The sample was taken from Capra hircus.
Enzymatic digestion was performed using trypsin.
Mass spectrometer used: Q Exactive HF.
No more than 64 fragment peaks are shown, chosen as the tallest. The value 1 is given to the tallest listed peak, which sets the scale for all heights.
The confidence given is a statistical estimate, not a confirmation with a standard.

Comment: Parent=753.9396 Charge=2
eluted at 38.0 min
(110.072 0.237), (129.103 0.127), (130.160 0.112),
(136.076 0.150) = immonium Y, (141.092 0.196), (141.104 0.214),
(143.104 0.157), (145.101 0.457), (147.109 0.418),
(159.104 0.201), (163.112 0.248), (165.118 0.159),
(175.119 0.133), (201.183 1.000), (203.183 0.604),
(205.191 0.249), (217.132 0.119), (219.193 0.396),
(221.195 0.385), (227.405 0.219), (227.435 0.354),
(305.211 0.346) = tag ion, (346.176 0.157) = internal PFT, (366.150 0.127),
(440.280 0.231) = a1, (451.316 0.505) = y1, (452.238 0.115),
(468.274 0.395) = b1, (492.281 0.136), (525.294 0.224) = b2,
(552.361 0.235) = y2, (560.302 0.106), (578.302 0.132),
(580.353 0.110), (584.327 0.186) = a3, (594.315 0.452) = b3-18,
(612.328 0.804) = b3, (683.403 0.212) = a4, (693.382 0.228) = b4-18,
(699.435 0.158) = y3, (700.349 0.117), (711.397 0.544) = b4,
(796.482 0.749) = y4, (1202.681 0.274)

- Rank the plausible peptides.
  - (+304.21)-YGSVPFTK(+304.21) | near certain

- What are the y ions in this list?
  y1, y2, y3 and y4.

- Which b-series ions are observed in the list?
  b1, b2, b3 and b4.

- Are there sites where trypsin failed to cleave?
  The peptide contains none.